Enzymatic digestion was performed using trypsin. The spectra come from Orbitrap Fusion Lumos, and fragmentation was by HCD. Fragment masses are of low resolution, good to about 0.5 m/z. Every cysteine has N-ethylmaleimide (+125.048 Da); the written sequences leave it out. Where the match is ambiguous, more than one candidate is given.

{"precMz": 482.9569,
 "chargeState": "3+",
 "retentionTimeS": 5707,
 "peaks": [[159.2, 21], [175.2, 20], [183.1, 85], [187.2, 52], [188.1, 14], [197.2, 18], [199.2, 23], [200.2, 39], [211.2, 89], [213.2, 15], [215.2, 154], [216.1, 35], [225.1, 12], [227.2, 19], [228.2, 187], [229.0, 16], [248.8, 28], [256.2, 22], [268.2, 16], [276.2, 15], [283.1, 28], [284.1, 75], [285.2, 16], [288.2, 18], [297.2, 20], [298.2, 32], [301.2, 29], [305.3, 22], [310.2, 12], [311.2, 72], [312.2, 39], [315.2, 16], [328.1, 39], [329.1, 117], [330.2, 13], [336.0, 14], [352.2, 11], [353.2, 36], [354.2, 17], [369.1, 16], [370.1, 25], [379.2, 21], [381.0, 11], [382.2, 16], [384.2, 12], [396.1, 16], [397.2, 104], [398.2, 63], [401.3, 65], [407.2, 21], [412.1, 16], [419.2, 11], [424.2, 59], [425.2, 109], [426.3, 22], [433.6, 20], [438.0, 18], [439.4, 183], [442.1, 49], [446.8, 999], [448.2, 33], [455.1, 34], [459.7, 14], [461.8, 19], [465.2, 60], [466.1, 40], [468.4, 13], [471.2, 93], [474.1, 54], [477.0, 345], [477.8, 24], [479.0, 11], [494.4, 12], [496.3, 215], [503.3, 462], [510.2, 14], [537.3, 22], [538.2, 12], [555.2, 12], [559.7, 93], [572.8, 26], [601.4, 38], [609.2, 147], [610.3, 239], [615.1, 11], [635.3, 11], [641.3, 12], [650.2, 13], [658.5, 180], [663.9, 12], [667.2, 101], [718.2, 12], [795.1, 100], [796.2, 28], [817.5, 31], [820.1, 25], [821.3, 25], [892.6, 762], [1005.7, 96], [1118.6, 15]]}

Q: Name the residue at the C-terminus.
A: Arginine [R].

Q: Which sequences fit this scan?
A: LNTLLPWIAHIR (99%)

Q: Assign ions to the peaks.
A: 425.2 y3, 496.3 y4, 248.8 y4^2, 609.2 y5, 305.3 y5^2, 892.6 y7, 446.8 y7^2, 1005.7 y8, 503.3 y8^2, 559.7 y9^2, 610.3 y10^2, 667.2 y11^2, 228.2 b2, 329.1 b3, 442.1 b4, 658.5 y11-18^2, 439.4 y11-18^3, 211.2 b2-17, 311.2 b3-18, 424.2 b4-18, 537.3 b5-18, 200.2 a2, 301.2 a3, 159.2 imm. W, 426.3 y3+i

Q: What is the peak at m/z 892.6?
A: What appears at m/z 892.6 is y7, namely the last 7 residues (PWIAHIR), charge 1+.

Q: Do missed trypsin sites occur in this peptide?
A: No site was missed.

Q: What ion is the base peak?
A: m/z 446.8 is y7^2: the last 7 residues (PWIAHIR), charge 2+.